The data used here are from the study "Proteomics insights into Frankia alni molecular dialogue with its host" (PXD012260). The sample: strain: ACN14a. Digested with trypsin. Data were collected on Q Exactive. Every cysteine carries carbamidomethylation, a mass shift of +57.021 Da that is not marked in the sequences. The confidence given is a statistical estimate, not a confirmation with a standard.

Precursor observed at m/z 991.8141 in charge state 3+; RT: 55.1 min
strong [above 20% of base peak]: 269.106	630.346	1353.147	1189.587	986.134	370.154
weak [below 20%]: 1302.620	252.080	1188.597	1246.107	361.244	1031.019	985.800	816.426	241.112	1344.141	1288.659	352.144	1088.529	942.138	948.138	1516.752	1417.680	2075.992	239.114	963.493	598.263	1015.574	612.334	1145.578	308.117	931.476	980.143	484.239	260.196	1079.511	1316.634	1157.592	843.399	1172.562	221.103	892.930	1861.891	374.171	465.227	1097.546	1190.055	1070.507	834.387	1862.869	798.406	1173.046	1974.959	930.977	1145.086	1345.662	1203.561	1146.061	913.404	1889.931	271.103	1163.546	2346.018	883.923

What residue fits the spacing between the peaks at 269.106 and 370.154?
For a gap of 101.048, the match is threonine (T), with residue mass 101.048.

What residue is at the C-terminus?
K = lysine.

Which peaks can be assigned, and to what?
260.196 y2 | 361.244 y3 | 630.346 y6 | 816.426 y7 | 963.493 y8 | 1189.587 y10 | 1288.659 y11 | 930.977 y16^2+ | 1031.019 y18^2+ | 1088.529 y19^2+ | 1145.086 y20^2+ | 1188.597 y21^2+ | 1246.107 y22^2+ | 948.138 y25^3+ | 269.106 b2 | 370.154 b3 | 598.263 b5 | 913.404 b8 | 843.399 b15^2+ | 892.930 b16^2+ | 1079.511 b19^2+ | 1172.562 b20^2+ | 612.334 y6-H2O | 798.406 y7-H2O | 352.144 b3-H2O | 465.227 b4-H2O | 834.387 b15-H2O^2+ | 883.923 b16-H2O^2+ | 1070.507 b19-H2O^2+ | 1163.546 b20-H2O^2+ | 241.112 a2 | 985.800 p-H2O^3+ | 986.134 p-NH3^3+ | 221.103 internal-HT-H2O | 239.114 internal-HT | 374.171 internal-PEF | 484.239 internal-PGDTL | 931.476 y16^2+ 13C

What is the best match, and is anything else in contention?
MHTLDSLDAESLRTDVPEFWPGDTLK
Reliability: 0.99